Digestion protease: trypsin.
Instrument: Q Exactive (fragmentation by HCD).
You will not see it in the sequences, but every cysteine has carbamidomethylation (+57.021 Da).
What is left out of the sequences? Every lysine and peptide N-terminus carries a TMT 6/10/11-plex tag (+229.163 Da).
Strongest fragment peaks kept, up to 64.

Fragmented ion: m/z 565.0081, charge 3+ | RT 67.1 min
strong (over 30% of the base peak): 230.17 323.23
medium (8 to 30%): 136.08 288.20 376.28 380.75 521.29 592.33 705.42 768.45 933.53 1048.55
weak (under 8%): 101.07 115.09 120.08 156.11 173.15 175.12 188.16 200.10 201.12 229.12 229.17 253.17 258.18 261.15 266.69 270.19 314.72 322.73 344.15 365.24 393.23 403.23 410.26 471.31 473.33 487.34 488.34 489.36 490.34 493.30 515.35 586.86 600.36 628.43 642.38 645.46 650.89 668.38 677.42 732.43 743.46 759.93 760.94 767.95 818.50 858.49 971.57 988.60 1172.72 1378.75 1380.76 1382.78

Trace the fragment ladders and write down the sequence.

Given a precursor m/z of 565.0081 and a charge of 3+, the neutral mass equals 1692.002 Da.

y ladder as read from the C-terminus, with water plus a proton (19.018) as the base:
y1 376.28: +357.26 = K(+229.16)
y3 645.46: +269.18 = a gap consistent with L/I + R
y(n) 988.60: +343.14 = an unresolved gap
y(n) 1172.72: +184.12 = a gap consistent with A + L/I
Last y -> MH+ (whole peptide): 520.29 = a gap consistent with Q + Y, after taking off the terminal +229.16

b series, reading in from the N-terminus, initial value a proton (1.007):
b1 393.23: +392.22 = Y with the terminal +229.16
b2 521.29: +128.06 = Q
b3 592.33: +71.04 = A
b4 705.42: +113.09 = L/I
b5 818.50: +113.08 = L/I
b6 933.53: +115.03 = D
b7 1048.55: +115.02 = D
Between the last b ion and the whole peptide (MH+ - H2O): 626.45 = an unresolved gap

Putting the steps together: YQALLDD[269.18]K. This is not a full sequence. L stands for leucine or isoleucine, which have the same mass.

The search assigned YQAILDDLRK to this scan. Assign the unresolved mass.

Gap 269.18 -> LR (269.185)
The whole peptide comes to 1691.998 Da, against 1692.002 measured.

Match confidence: 99%
Marked peaks:
323.23 y3++
230.17 whole tag
1048.55 b7
592.33 b3
376.28 y1
380.75 y4++
705.42 b4
521.29 b2
933.53 b6
136.08 Y immonium
393.23 b1
515.35 y2-NH3
365.24 a1
650.89 y9++
314.72 y3-NH3++
858.49 y5-NH3
645.46 y3
101.07 Q immonium
818.50 b5
677.42 a4
270.19 int LR
201.12 int LD-CO
642.38 y9-NH3++
628.43 y3-NH3
988.60 y6
743.46 y4-NH3
266.69 y2++
971.57 y6-NH3
344.15 int LDD
586.86 y8++
258.18 y2-NH3++
229.12 int LD
493.30 a2
200.10 int QA
1172.72 y8